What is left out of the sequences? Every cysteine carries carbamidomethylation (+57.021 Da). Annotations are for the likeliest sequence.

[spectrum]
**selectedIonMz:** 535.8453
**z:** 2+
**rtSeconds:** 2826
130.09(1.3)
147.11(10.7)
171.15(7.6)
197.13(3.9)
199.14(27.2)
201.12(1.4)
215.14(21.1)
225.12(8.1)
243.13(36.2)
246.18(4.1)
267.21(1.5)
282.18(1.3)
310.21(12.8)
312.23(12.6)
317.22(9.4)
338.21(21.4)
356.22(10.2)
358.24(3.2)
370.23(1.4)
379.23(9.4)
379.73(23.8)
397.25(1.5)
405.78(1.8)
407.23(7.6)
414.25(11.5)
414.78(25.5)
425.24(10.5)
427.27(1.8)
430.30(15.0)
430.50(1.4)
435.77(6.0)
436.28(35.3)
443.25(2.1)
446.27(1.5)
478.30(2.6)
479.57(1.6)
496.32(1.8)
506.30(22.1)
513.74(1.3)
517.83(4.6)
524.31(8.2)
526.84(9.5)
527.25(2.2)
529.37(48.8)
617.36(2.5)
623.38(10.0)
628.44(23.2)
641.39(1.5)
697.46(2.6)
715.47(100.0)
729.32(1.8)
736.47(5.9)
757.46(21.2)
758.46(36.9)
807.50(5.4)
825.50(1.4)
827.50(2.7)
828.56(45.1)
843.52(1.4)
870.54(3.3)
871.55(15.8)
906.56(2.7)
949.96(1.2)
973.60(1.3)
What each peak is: 715.47 y7; 529.37 y5; 828.56 y8; 243.13 b2; 414.78 y8(2+); 628.44 y6; 338.21 b3-H2O; 215.14 a2; 430.30 y4; 147.11 y1; 425.24 b4-H2O; 356.22 b3; 623.38 b6-H2O; 526.84 precursor-H2O(2+); 317.22 y3; 524.31 b5-H2O; 225.12 b2-H2O; 807.50 b8-H2O; 246.18 y2; 358.24 y7(2+); 906.56 b9-H2O; 697.46 y7-H2O; 443.25 b4; 405.78 y8-H2O(2+); 641.39 b6; 201.12 internal IS; 130.09 y1-NH3
Sequence: ELISVVIAVK
Estimated confidence: 0.99
Modifications: none
Theoretical neutral mass: 1069.6747 Da
Precursor mass error: +1.3 ppm
Share of listed intensity explained: 59%
Bond coverage: 8 of 9
Measured neutral mass: 1069.676 Da
Order taken from the database: E1-L2
Likely interfering peptide: VVLPTLASLR/2 at m/z 534.84, with 199.14 b2; 312.23 b3; 446.27 y4; 757.46 y7; 870.54 y8

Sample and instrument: Recorded for this sample: run type: standard. Fragmented using HCD. The peptides are synthetic standards.